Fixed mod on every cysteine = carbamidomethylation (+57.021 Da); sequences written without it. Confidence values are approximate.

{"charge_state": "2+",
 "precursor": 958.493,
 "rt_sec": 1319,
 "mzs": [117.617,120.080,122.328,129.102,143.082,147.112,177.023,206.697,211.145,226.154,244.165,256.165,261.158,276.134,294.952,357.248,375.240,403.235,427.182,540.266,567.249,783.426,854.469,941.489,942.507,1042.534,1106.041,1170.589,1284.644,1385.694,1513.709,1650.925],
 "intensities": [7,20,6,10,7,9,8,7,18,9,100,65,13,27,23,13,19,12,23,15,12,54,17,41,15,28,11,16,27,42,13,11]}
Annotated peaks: 120.08 = imm(F) | 129.10 = y1-H2O | 143.08 = b2 | 147.11 = y1 | 211.15 = int(LP) | 226.15 = y2-H2O | 244.17 = y2 | 256.17 = b3 | 261.16 = int(LF) | 276.13 = int(FQ) | 357.25 = y3 | 375.24 = a4 | 403.24 = b4 | 427.18 = int(APEE) | 540.27 = int(PEEAL) | 783.43 = y7 | 854.47 = y8 | 941.49 = y9 | 1042.53 = y10 | 1170.59 = y11 | 1284.64 = y12 | 1385.69 = y13
Top candidate: AALFQTNQTSAPEEALPK (prob. 0.99)
Modified residues: none
Elemental formula: C84H134N22O29
Calculated monoisotopic mass: 1914.9687 Da
Intensity explained: 84%
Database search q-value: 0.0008
Observed mass: 1914.971 Da

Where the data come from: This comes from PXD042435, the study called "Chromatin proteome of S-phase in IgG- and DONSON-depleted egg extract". Sample source (organism): Xenopus laevis. Recorded for this sample: material: egg extract replicating chromatin; fraction: band 02. The enzyme used for digestion was trypsin. Acquired on Orbitrap Fusion Lumos.